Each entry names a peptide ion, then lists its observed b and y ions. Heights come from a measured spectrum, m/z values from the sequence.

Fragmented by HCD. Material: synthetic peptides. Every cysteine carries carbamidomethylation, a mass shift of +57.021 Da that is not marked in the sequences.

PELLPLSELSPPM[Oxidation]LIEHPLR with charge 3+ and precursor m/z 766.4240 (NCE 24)
mz[175.119] = 55 <y1> / mz[227.103] = 313 <b2> / mz[340.187] = 855 <b3> / mz[385.256] = 133 <y3> / mz[453.271] = 772 <b4>
mz[522.315] = 108 <y4> / mz[550.324] = 49 <b5> / mz[561.310] = 48 <y9++> / mz[609.837] = 849 <y10++> / mz[651.357] = 104 <y5>
mz[653.353] = 166 <y11++> / mz[663.408] = 55 <b6> / mz[709.895] = 78 <y12++> / mz[750.440] = 53 <b7> / mz[764.441] = 67 <y6>
mz[774.416] = 47 <y13++> / mz[817.932] = 61 <y14++> / mz[874.474] = 39 <y15++> / mz[877.525] = 41 <y7> / mz[879.482] = 126 <b8>
mz[923.001] = 999 <y16++> / mz[979.543] = 69 <y17++> / mz[992.566] = 67 <b9> / mz[1036.085] = 70 <y18++> / mz[1079.598] = 161 <b10>
mz[1121.614] = 92 <y9> / mz[1218.666] = 171 <y10> / mz[1305.698] = 53 <y11>

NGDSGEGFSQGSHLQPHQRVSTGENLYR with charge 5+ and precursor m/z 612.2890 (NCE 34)
mz[172.072] = 233 <b2> / mz[175.119] = 334 <y1> / mz[287.099] = 141 <b3> / mz[338.182] = 121 <y2> / mz[451.266] = 76 <y3>
mz[519.602] = 82 <y13+++> / mz[565.309] = 160 <y4> / mz[597.815] = 49 <y10++> / mz[645.670] = 173 <y16+++> / mz[661.844] = 85 <y11++>
mz[674.680] = 122 <y17+++> / mz[693.688] = 287 <y18+++> / mz[694.352] = 323 <y5> / mz[730.374] = 257 <y12++> / mz[736.374] = 182 <y19+++>
mz[751.373] = 80 <y6> / mz[765.384] = 659 <y20+++> / mz[778.900] = 999 <y13++> / mz[814.407] = 155 <y21+++> / mz[833.414] = 381 <y22+++>
mz[842.929] = 387 <y14++> / mz[852.421] = 134 <y7> / mz[876.428] = 74 <y23+++> / mz[899.471] = 361 <y15++> / mz[968.001] = 111 <y16++>
mz[1040.028] = 221 <y18++>

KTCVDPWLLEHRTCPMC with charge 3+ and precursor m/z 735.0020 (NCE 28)
mz[179.048] = 977 <y1> / mz[230.150] = 105 <b2> / mz[310.089] = 111 <y2> / mz[351.168] = 23 <b6++> / mz[390.181] = 40 <b3>
mz[407.142] = 659 <y3> / mz[444.208] = 122 <b7++> / mz[481.194] = 223 <y7++> / mz[489.249] = 72 <b4> / mz[500.750] = 80 <b8++>
mz[545.715] = 80 <y8++> / mz[557.292] = 28 <b9++> / mz[567.172] = 106 <y4> / mz[602.257] = 183 <y9++> / mz[604.276] = 659 <b5>
mz[658.799] = 118 <y10++> / mz[690.342] = 78 <b11++> / mz[701.329] = 111 <b6> / mz[751.839] = 42 <y11++> / mz[768.393] = 132 <b12++>
mz[800.365] = 999 <y12++> / mz[818.917] = 79 <b13++> / mz[824.321] = 247 <y6> / mz[857.879] = 169 <y13++> / mz[887.408] = 460 <b7>
mz[898.932] = 462 <b14++> / mz[907.413] = 169 <y14++> / mz[961.380] = 494 <y7> / mz[987.428] = 359 <y15++> / mz[1000.492] = 337 <b8>
mz[1012.979] = 384 <b16++> / mz[1037.952] = 516 <y16++> / mz[1090.423] = 418 <y8> / mz[1113.576] = 60 <b9> / mz[1203.507] = 402 <y9>
mz[1242.619] = 82 <b10> / mz[1316.591] = 117 <y10> / mz[1599.723] = 39 <y12>

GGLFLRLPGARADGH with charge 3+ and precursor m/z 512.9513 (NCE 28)
mz[115.050] = 19 <b2> / mz[156.077] = 284 <y1> / mz[213.098] = 325 <y2> / mz[228.134] = 186 <b3> / mz[322.698] = 44 <b6++>
mz[375.203] = 37 <b4> / mz[379.240] = 16 <b7++> / mz[390.691] = 153 <y8++> / mz[399.162] = 15 <y4> / mz[427.766] = 15 <b8++>
mz[447.233] = 37 <y9++> / mz[488.287] = 22 <b5> / mz[525.284] = 143 <y10++> / mz[569.846] = 27 <b11++> / mz[581.826] = 441 <y11++>
mz[605.364] = 19 <b12++> / mz[626.300] = 16 <y6> / mz[644.388] = 69 <b6> / mz[655.360] = 999 <y12++> / mz[662.878] = 755 <b13++>
mz[683.322] = 47 <y7> / mz[691.389] = 798 <b14++> / mz[711.902] = 116 <y13++> / mz[757.472] = 58 <b7> / mz[780.375] = 111 <y8>
mz[893.459] = 14 <y9>

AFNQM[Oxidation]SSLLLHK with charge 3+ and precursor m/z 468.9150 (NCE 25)
mz[147.113] = 61 <y1> / mz[199.132] = 2 <y3++> / mz[219.113] = 246 <b2> / mz[255.674] = 21 <y4++> / mz[284.172] = 150 <y2>
mz[312.216] = 18 <y5++> / mz[333.156] = 22 <b3> / mz[355.732] = 14 <y6++> / mz[397.256] = 134 <y3> / mz[399.248] = 25 <y7++>
mz[461.214] = 29 <b4> / mz[472.765] = 61 <y8++> / mz[510.340] = 160 <y4> / mz[536.795] = 124 <y9++> / mz[593.816] = 999 <y10++>
mz[608.250] = 23 <b5> / mz[623.424] = 106 <y5> / mz[667.350] = 200 <y11++> / mz[695.282] = 6 <b6> / mz[710.456] = 67 <y6>
mz[782.314] = 12 <b7> / mz[797.488] = 116 <y7> / mz[895.398] = 6 <b8> / mz[944.523] = 106 <y8> / mz[1008.482] = 2 <b9>
mz[1072.582] = 5 <y9>

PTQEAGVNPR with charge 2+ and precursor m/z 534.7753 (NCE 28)
mz[175.119] = 137 <y1> / mz[199.108] = 560 <b2> / mz[272.172] = 302 <y2> / mz[327.166] = 235 <b3> / mz[386.215] = 286 <y3>
mz[435.725] = 240 <y8++> / mz[456.209] = 409 <b4> / mz[485.283] = 170 <y4> / mz[527.246] = 263 <b5> / mz[542.305] = 884 <y5>
mz[613.342] = 746 <y6> / mz[742.384] = 910 <y7> / mz[870.443] = 999 <y8> / mz[971.490] = 667 <y9>

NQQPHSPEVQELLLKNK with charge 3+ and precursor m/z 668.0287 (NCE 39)
mz[131.081] = 38 <y2++> / mz[147.113] = 575 <y1> / mz[243.109] = 747 <b2> / mz[261.156] = 999 <y2> / mz[371.167] = 253 <b3>
mz[389.251] = 604 <y3> / mz[459.707] = 70 <b8++> / mz[502.335] = 520 <y4> / mz[615.419] = 340 <y5> / mz[692.311] = 232 <b6>
mz[728.503] = 210 <y6> / mz[789.364] = 72 <b7> / mz[857.545] = 279 <y7> / mz[918.406] = 276 <b8> / mz[985.604] = 95 <y8>
mz[1017.475] = 244 <b9> / mz[1310.768] = 130 <y11> / mz[1397.800] = 121 <y12>

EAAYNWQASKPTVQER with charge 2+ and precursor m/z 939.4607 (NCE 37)
mz[175.119] = 199 <y1> / mz[201.087] = 258 <b2> / mz[272.124] = 285 <b3> / mz[304.162] = 41 <y2> / mz[432.220] = 123 <y3>
mz[435.187] = 39 <b4> / mz[531.289] = 64 <y4> / mz[572.309] = 34 <y10++> / mz[632.336] = 39 <y5> / mz[665.349] = 43 <y11++>
mz[729.389] = 999 <y6> / mz[735.310] = 50 <b6> / mz[857.484] = 141 <y7> / mz[944.516] = 462 <y8> / mz[1015.553] = 750 <y9>
mz[1143.612] = 472 <y10> / mz[1329.691] = 257 <y11> / mz[1443.734] = 188 <y12>

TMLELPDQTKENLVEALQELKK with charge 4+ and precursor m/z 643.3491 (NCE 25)
mz[147.113] = 10 <y1> / mz[233.095] = 302 <b2> / mz[275.208] = 7 <y2> / mz[346.180] = 53 <b3> / mz[379.742] = 2 <y6++>
mz[388.292] = 3 <y3> / mz[415.261] = 8 <y7++> / mz[475.222] = 31 <b4> / mz[479.782] = 8 <y8++> / mz[517.334] = 5 <y4>
mz[529.316] = 6 <y9++> / mz[548.317] = 2 <y14+++> / mz[579.297] = 2 <b10++> / mz[588.306] = 14 <b5> / mz[591.004] = 7 <y15+++>
mz[629.346] = 5 <y16+++> / mz[642.880] = 9 <y11++> / mz[645.393] = 14 <y5> / mz[661.697] = 276 <y17+++> / mz[685.359] = 2 <b6>
mz[699.391] = 251 <y18+++> / mz[700.840] = 6 <b12++> / mz[707.401] = 4 <y12++> / mz[742.406] = 308 <y19+++> / mz[757.382] = 3 <b13++>
mz[758.477] = 10 <y6> / mz[771.448] = 6 <y13++> / mz[780.100] = 999 <y20+++> / mz[821.972] = 9 <y14++> / mz[823.780] = 29 <y21+++>
mz[829.514] = 11 <y7> / mz[871.438] = 2 <b15++> / mz[886.002] = 5 <y15++> / mz[943.515] = 10 <y16++> / mz[958.557] = 32 <y8>
mz[992.042] = 119 <y17++> / mz[1048.583] = 17 <y18++> / mz[1057.625] = 8 <y9>

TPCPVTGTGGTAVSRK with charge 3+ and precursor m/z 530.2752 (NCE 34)
mz[147.113] = 375 <y1> / mz[199.108] = 306 <b2> / mz[245.161] = 163 <y4++> / mz[280.679] = 167 <y5++> / mz[331.203] = 118 <y6++>
mz[359.714] = 148 <y7++> / mz[390.246] = 377 <y3> / mz[467.259] = 131 <y10++> / mz[489.314] = 611 <y4> / mz[517.783] = 229 <y11++>
mz[555.260] = 264 <b5> / mz[560.352] = 578 <y5> / mz[567.317] = 132 <y12++> / mz[615.844] = 999 <y13++> / mz[656.307] = 194 <b6>
mz[661.399] = 110 <y6> / mz[695.859] = 363 <y14++> / mz[713.329] = 152 <b7> / mz[718.421] = 222 <y7> / mz[744.385] = 108 <y15++>
mz[775.442] = 435 <y8> / mz[933.511] = 110 <y10> / mz[1034.559] = 217 <y11>

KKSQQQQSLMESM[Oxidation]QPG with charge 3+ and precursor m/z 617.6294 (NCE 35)
mz[129.102] = 99 <b2++> / mz[173.092] = 999 <y2> / mz[257.197] = 24 <b2> / mz[300.677] = 6 <b5++> / mz[301.151] = 10 <y3>
mz[344.229] = 5 <b3> / mz[364.706] = 12 <b6++> / mz[428.735] = 8 <b7++> / mz[448.186] = 4 <y4> / mz[472.251] = 9 <b8++>
mz[528.793] = 53 <b9++> / mz[594.314] = 45 <b10++> / mz[600.346] = 17 <b5> / mz[658.835] = 46 <b11++> / mz[702.351] = 47 <b12++>
mz[728.405] = 21 <b6> / mz[775.869] = 20 <b13++> / mz[839.898] = 18 <b14++> / mz[856.464] = 16 <b7> / mz[943.496] = 15 <b8>
mz[1056.580] = 25 <b9> / mz[1187.620] = 12 <b10> / mz[1316.663] = 10 <b11> / mz[1403.695] = 3 <b12>

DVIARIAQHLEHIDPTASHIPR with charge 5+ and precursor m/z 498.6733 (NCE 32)
mz[175.119] = 212 <y1> / mz[215.103] = 321 <b2> / mz[261.661] = 314 <y4++> / mz[272.172] = 602 <y2> / mz[305.177] = 261 <y5++>
mz[340.696] = 158 <y6++> / mz[385.256] = 447 <y3> / mz[439.746] = 999 <y8++> / mz[495.932] = 96 <y13+++> / mz[499.616] = 166 <b13+++>
mz[522.315] = 320 <y4> / mz[570.309] = 512 <b15+++> / mz[609.347] = 371 <y5> / mz[622.331] = 259 <y11++> / mz[680.384] = 300 <y6>
mz[692.378] = 138 <b12++> / mz[781.432] = 201 <y7> / mz[878.484] = 319 <y8>